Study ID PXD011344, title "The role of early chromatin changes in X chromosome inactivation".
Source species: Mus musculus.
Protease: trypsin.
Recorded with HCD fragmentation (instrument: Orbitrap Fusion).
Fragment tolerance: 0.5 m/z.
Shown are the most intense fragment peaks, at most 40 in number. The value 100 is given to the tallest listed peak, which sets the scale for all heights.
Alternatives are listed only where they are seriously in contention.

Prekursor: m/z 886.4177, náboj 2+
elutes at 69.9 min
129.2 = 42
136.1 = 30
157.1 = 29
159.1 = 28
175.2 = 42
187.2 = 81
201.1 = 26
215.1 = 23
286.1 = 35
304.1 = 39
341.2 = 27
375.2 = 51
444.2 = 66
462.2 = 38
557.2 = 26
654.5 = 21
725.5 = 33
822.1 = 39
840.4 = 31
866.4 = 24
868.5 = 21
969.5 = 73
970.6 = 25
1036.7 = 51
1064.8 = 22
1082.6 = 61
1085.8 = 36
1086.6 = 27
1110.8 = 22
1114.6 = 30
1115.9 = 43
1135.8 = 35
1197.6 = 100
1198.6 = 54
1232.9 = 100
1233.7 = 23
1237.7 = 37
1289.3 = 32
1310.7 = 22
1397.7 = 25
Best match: (+42.01)-ASCASIDIEDATQHLR - secure
Chemical formula: C72H118N22O28S
Calculated monoisotopic mass: 1770.8207 Da
Error: +0.1 ppm
Share of listed intensity explained: 51%
Backbone bonds with an ion: 11 of 15
Organism: Mus musculus
Measured neutral mass: 1770.821 Da
Stretches of unproven order: A1-S2, T12-L15
Peaks accounted for: {"1197.6": "y10", "969.5": "y8", "444.2": "b5-18", "1082.6": "y9", "1198.6": "y10 13C", "375.2": "b4", "175.2": "y1", "304.1": "b3", "462.2": "b5", "286.1": "b3-18", "725.5": "y6", "840.4": "y7", "157.1": "y1-18", "201.1": "b2", "557.2": "b6-18", "970.6": "y8 13C", "1397.7": "y12", "1310.7": "y11", "654.5": "y5"}